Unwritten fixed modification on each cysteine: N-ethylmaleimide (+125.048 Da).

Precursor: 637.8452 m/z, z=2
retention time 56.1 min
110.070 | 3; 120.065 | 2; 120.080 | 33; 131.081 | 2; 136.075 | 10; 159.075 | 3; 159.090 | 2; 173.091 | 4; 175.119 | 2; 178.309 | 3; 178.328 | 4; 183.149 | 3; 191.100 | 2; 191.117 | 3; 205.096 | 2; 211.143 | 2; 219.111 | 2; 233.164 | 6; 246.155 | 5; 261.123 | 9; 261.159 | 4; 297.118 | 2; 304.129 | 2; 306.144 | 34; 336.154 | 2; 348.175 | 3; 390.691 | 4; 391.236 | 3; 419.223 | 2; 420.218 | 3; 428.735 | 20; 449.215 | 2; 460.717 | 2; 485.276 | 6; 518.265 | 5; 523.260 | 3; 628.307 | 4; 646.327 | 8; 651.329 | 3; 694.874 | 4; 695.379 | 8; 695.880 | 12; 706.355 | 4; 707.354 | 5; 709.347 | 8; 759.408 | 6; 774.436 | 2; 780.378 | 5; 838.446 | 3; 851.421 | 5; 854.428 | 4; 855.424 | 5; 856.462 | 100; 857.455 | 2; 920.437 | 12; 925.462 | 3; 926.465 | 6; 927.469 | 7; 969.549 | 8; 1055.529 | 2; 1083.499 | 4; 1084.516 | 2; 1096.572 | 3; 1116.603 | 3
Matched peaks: {"120.080": "imm F", "131.081": "a2", "159.075": "b2", "175.119": "y1", "183.149": "int. LP-CO", "191.117": "int. AF-CO", "211.143": "int. LP", "219.111": "int. AF", "233.164": "int. FL-CO", "261.159": "int. FL", "306.144": "b3", "391.236": "a4", "419.223": "b4", "420.218": "y7-NH3^2", "428.735": "y7^2", "485.276": "y8^2", "518.265": "y4", "628.307": "y5-H2O", "646.327": "y5", "759.408": "y6", "838.446": "y7-H2O", "856.462": "y7", "969.549": "y8", "1116.603": "y9"}
Candidate peptides: {"SAFLPLQTNQR": 0.99}
PTMs: none | Elemental formula: C56H91N17O17 | Monoisotopic mass: 1273.6779 Da | Error: -1.6 ppm | Explained intensity: 61% | Bond coverage: 7 of 10 | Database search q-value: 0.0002 | Neutral mass: 1273.676 Da | Termini: one end was not made by the enzyme

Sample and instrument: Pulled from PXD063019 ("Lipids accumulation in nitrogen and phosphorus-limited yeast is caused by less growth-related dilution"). The study covers Yarrowia lipolytica and Rhodotorula toruloides. Sample details: strain: IFO0880; material: cells; method: label-free data-dependent acquisition, Orbitrap Fusion Lumos. Digested with trypsin. The technique used to fragment the peptides was HCD.